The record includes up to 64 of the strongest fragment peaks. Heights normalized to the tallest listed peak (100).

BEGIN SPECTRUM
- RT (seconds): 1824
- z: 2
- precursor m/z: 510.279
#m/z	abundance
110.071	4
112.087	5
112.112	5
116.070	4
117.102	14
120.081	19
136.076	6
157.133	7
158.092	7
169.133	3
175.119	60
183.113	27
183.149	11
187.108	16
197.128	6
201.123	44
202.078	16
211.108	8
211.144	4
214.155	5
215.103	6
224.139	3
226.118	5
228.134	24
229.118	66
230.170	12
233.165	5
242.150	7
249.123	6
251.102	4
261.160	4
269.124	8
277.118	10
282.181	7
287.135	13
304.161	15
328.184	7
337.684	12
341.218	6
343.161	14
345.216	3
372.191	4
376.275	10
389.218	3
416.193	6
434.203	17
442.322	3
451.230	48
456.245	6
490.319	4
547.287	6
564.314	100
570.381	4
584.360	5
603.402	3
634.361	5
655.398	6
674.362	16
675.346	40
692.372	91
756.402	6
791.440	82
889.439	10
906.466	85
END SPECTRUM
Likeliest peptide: LDVQLFER [0.99]
PTMs: none | Calculated mass: 1018.5447 Da | Share of listed intensity explained: 81% | Bonds covered: 7 of 7 | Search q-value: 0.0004
Ion assignments: 112.087 = immonium R-NH3 | 120.081 = immonium F | 158.092 = y1-NH3+ | 175.119 = y1+ | 187.108 = int. DV-CO | 201.123 = a2+ | 211.108 = b2-H2O+ | 214.155 = int. QL-CO | 215.103 = int. DV | 228.134 = int. VQ | 229.118 = b2+ | 233.165 = int. LF-CO | 242.150 = int. QL | 249.123 = int. FE-CO | 261.160 = int. LF | 277.118 = int. FE | 287.135 = y2-NH3+ | 304.161 = y2+ | 328.184 = b3+ | 337.684 = y5-H2O++ | 341.218 = int. VQL | 343.161 = int. DVQ | 389.218 = int. QLF | 434.203 = y3-NH3+ | 451.230 = y3+ | 456.245 = b4+ | 547.287 = y4-NH3+ | 564.314 = y4+ | 674.362 = y5-H2O+ | 675.346 = y5-NH3+ | 692.372 = y5+ | 791.440 = y6+ | 889.439 = y7-NH3+ | 906.466 = y7+

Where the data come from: The specimen is from Chryseobacterium sp. P567. Sample conditions: strain: WX1; material: cells; time: 24 h; medium: doxycycline degradation medium. Protease used: trypsin. Measured on Orbitrap Exploris 480 (HCD).